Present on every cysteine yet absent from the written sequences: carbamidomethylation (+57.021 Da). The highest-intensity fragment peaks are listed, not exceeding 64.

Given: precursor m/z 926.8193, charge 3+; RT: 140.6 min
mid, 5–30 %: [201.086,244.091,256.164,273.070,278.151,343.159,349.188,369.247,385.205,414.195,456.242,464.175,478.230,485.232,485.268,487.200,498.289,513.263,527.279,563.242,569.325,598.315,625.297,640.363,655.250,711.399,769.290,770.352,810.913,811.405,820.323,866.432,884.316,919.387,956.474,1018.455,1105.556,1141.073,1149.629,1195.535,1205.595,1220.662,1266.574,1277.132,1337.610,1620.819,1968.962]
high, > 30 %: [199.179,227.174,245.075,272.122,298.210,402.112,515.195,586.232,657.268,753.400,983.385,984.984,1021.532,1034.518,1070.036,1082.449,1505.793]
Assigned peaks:
y9: 1021.532
y18++: 984.984
y14: 1505.793
y14++: 753.400
b2: 227.174
a2: 199.179
internal AAE: 272.122
b3: 298.210
y19++: 1034.518
y20++: 1070.036
internal AAEA: 343.159
y21++: 1105.556
y15: 1620.819
y22++: 1141.073
internal LAA: 256.164
y3: 349.188
internal LAAE: 385.205
b4: 369.247
internal AE: 201.086
y5: 625.297
y10: 1149.629
y11: 1220.662
y17++: 956.474
b7: 640.363
b8: 711.399
internal PSTAK: 485.268
b6: 569.325
internal QD: 244.091
y15++: 810.913
y18: 1968.962
internal GYQD: 464.175
y2: 278.151
y23++: 1205.595
y4: 478.230
b5: 498.289
y16-NH3++: 866.432
Candidate peptides:
- LLAAEAAAVGYQDPSTAKPLSVFEAMK (0.99)
PTMs: none | Explained intensity: 54% | Backbone bonds with an ion: 18 of 26 | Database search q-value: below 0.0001 | Protein match: Desmoplakin b (LOC115591463, A0A671W225) | Residues: 2062-2088 | Precursor neutral mass: 2777.436 Da | Residues whose order the peaks leave open: Y11-Q12, P14-T16, P19-V22, M26-K27

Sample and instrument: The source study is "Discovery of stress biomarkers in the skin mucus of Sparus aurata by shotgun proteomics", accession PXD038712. Source species: Sparus aurata. Experimental condition: material: skin mucus; treatment: hypoxia. Enzyme: trypsin. Instrument of acquisition: Q Exactive.